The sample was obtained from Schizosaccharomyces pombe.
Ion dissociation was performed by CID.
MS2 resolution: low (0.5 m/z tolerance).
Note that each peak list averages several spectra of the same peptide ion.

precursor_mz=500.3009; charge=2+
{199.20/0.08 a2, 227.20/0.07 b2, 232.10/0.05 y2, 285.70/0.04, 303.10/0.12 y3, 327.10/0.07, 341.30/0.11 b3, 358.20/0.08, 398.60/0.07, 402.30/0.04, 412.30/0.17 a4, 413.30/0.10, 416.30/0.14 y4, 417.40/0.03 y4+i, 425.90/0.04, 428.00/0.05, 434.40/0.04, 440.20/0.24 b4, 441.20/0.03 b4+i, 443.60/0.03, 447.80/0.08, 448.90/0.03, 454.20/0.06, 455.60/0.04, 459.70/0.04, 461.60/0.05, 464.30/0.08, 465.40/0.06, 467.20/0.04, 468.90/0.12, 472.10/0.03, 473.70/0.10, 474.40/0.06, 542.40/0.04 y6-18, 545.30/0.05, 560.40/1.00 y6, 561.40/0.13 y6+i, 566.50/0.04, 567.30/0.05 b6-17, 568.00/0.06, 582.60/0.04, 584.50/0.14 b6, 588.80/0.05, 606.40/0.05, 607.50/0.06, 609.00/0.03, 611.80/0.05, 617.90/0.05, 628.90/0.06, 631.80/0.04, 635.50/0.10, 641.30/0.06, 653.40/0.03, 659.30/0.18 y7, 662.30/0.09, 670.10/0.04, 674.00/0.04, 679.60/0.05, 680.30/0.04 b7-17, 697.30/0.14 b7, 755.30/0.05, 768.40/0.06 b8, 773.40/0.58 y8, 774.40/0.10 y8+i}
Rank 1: ILNVGSIAGR 99%
Formula: C43H78N14O13
Calculated monoisotopic mass: 998.5873 Da
Protein match: NADP-dependent 3-hydroxy acid dehydrogenase (SPAC521.03, Q9P7B4)
Species: Schizosaccharomyces pombe